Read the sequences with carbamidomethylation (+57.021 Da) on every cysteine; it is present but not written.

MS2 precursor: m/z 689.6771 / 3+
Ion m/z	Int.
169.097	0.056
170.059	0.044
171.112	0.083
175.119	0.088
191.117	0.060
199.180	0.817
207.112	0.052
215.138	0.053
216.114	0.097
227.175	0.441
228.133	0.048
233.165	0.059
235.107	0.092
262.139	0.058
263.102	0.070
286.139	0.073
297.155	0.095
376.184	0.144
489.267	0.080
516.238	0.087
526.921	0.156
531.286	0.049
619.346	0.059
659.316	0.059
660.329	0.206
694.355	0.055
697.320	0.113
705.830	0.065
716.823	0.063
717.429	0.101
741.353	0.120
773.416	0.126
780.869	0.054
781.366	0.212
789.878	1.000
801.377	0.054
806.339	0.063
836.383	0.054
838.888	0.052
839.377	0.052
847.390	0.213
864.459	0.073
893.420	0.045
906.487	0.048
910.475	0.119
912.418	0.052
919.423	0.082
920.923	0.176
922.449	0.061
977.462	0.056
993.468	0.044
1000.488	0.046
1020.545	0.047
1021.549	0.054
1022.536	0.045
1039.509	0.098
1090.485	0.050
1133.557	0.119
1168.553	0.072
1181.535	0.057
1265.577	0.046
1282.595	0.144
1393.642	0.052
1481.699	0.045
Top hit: LLFDPAQNEEHIGNLNDK [near certain, 99%]
PTMs: none; Elemental formula: C90H139N25O31; Precursor mass error: +1.3 ppm; Intensity explained: 70%; Precursor neutral mass: 2066.009 Da
Interpreted peaks: 262.139 (y2 +DK), 376.184 (y3 +N), 660.329 (y6 +GNL), 773.416 (y7 +I), 910.475 (y8 +H), 1039.509 (y9 +E), 1168.553 (y10 +E), 1282.595 (y11 +N), 705.830 (y12++ +Q), 1481.699 (y13 +A), 741.353 (y13++), 847.390 (y15++ +DP), 920.923 (y16++ +F), 977.462 (y17++ +L), 227.175 (b2 +LL), 489.267 (b4 +FD), 789.878 (b14++), 1265.577 (y11-NH3), 1393.642 (y12-NH3), 697.320 (y12-NH3++), 838.888 (y15-NH3++), 912.418 (y16-NH3++), 780.869 (b14-H2O++), 781.366 (b14-NH3++), 199.180 (a2), 169.097 (PA internal), 171.112 (IG internal), 228.133 (NL internal), 235.107 (FD-CO internal), 263.102 (FD internal), 297.155 (PAQ internal)

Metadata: The sample was prepared from Nicotiana benthamiana. Recorded for this sample: material: leaf; treatment: biotin labelling; extract: streptavidin enrichment of biotinylated proteins. The digest was prepared with trypsin. Data were collected with HCD fragmentation on Q Exactive.